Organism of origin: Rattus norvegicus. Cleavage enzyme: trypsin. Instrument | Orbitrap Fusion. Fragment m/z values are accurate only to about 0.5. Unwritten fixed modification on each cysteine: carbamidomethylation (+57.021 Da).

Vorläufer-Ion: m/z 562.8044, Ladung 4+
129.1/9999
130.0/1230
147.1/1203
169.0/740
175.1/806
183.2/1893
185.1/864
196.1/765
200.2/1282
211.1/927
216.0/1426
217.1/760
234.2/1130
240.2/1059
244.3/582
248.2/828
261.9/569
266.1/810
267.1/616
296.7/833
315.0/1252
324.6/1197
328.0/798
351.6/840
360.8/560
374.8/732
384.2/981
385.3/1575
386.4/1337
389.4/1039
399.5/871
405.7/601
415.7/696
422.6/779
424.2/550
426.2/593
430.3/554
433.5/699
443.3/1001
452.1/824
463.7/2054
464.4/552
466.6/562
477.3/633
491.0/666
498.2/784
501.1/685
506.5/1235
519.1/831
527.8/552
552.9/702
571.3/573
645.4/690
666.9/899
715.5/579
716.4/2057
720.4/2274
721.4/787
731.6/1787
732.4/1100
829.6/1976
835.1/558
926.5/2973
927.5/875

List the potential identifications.
AGSVHKPAAPSEEKKPETAVSK, secure

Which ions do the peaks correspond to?
129.1 is b2, 147.1 is y1, 216.0 is b3, 234.2 is y2, 374.8 is b8²⁺, 430.3 is y8²⁺, 452.1 is b5, 666.9 is y12²⁺, 715.5 is y13²⁺, 731.6 is y7, 732.4 is y7 iso1, 835.1 is y16²⁺

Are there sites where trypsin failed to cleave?
1 left uncut: after K14.

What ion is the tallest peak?
m/z 129.1 is due to b2, that is, the first 2 residues (AG), charge 1+.

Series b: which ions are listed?
b2, b3, b5 and b8.